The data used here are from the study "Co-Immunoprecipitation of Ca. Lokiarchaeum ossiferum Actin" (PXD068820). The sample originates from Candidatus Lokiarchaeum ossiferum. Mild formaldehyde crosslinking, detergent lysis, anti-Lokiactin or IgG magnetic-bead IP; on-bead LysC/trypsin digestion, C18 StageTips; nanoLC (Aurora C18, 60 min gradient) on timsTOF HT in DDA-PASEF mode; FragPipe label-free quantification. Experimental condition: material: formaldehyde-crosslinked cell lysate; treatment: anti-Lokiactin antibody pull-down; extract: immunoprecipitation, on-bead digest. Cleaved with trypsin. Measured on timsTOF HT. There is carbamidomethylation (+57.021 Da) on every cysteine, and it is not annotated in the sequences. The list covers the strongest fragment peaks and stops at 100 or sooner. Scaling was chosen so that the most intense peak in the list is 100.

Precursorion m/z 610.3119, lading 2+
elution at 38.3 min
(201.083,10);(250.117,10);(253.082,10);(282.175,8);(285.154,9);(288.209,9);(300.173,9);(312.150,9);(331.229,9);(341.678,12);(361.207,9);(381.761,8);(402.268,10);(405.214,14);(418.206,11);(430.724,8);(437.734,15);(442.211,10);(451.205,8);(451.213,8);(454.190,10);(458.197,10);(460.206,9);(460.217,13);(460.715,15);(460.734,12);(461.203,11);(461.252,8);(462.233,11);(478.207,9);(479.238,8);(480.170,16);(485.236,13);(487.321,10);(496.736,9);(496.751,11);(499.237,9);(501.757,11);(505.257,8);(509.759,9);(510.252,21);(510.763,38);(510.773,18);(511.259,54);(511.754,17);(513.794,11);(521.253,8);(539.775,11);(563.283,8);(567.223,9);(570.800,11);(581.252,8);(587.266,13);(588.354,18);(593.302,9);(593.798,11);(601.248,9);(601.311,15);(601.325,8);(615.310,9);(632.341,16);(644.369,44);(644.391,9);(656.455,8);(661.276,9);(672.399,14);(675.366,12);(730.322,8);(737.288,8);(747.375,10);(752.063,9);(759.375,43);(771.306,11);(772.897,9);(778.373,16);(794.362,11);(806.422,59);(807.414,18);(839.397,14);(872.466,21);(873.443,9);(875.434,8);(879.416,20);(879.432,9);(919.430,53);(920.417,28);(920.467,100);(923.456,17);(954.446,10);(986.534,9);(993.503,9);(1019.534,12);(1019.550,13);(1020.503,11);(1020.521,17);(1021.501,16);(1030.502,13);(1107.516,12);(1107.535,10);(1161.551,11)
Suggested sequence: AEVNAM(ox)WAALK
Probability: 99%
PTMs: oxidation on M6
Elemental formula: C54H86N14O16S
Calculated mass: 1218.6067 Da
Bonds covered: 7 of 10
Protein match: Chromosome partition protein Smc (NEF87_002546, A0ABY6HUL0)
Measured neutral mass: 1218.609 Da
Residues the ladder does not order: A1-E2, A9-K11
Annotation:
- 201.083: b2
- 331.229: y3
- 402.268: y4
- 460.734: y8 2+
- 485.236: b5
- 501.757: y9-NH3 2+
- 588.354: y5
- 601.311: prec-H2O 2+
- 806.422: y7
- 920.467: y8
- 1019.534: y9